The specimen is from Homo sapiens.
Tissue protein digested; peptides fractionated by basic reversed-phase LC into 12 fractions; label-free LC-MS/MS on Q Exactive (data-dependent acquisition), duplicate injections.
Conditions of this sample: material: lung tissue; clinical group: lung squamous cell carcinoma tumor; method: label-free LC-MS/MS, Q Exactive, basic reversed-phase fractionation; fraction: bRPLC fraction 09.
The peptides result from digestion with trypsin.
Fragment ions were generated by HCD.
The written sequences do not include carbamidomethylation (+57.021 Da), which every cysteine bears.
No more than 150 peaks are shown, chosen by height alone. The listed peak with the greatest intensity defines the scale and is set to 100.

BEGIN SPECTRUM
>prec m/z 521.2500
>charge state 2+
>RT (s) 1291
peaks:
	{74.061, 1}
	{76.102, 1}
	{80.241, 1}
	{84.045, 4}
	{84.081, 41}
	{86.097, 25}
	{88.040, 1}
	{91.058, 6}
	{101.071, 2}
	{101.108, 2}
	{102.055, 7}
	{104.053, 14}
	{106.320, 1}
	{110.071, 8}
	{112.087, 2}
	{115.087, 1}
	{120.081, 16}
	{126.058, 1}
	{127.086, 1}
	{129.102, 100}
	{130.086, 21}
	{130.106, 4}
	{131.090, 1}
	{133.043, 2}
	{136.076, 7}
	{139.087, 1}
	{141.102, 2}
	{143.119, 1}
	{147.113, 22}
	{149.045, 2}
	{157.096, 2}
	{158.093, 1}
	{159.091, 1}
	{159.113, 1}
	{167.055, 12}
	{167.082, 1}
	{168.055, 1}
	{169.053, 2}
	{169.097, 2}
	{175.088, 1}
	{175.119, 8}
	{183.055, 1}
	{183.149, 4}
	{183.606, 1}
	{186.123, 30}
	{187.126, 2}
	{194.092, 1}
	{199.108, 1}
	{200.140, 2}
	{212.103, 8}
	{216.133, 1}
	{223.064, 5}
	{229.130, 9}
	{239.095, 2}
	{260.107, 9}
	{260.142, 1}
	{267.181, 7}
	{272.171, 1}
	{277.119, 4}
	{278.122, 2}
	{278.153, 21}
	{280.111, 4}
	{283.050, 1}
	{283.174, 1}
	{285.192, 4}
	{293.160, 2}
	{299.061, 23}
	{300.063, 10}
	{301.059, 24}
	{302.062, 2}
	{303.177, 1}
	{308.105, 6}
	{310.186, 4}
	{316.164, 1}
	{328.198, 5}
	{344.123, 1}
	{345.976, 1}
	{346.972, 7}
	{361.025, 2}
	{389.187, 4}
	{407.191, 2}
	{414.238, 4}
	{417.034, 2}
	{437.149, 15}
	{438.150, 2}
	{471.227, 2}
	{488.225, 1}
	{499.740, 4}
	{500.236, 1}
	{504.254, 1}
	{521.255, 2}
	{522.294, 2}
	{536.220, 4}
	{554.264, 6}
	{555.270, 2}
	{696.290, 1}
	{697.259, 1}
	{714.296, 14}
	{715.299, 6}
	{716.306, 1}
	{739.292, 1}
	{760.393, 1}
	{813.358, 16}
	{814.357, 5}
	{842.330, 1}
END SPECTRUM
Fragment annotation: 147.113 [y1+ +K], 278.153 [y2+ +M], 407.191 [y3+ +E], 554.264 [y4+ +F], 714.296 [y5+ +C], 813.358 [y6+ +V], 471.227 [y7++ +K], 229.130 [b2+ +[Carbamyl]-GK], 328.198 [b3+ +V], 488.225 [b4+ +C], 129.102 [y1-H2O+], 130.086 [y1-NH3+], 260.142 [y2-H2O+], 389.187 [y3-H2O+], 696.290 [y5-H2O+], 697.259 [y5-NH3+], 212.103 [b2-NH3+], 310.186 [b3-H2O+], 437.149 [internal CFE], 536.220 [internal VCFE], 84.045 [E-H2O immonium], 84.081 [K-NH3 immonium], 101.108 [K immonium], 102.055 [E immonium], 104.053 [M immonium], 120.081 [F immonium], 133.043 [C(cam) immonium], 130.106 [y1-H2O+ isotope], 131.090 [y1-NH3+ isotope], 438.150 [internal CFE isotope], 555.270 [y4+ isotope], 715.299 [y5+ isotope], 716.306 [y5+ 2nd isotope], 814.357 [y6+ isotope]
Assignment: [Carbamyl]-GKVCFEMK, high
Chemical formula: C44H72N12O13S2 | Theoretical neutral mass: 1040.4783 Da | Error: +6.8 ppm | Precursor neutral mass: 1040.485 Da | Residues whose order the peaks leave open: none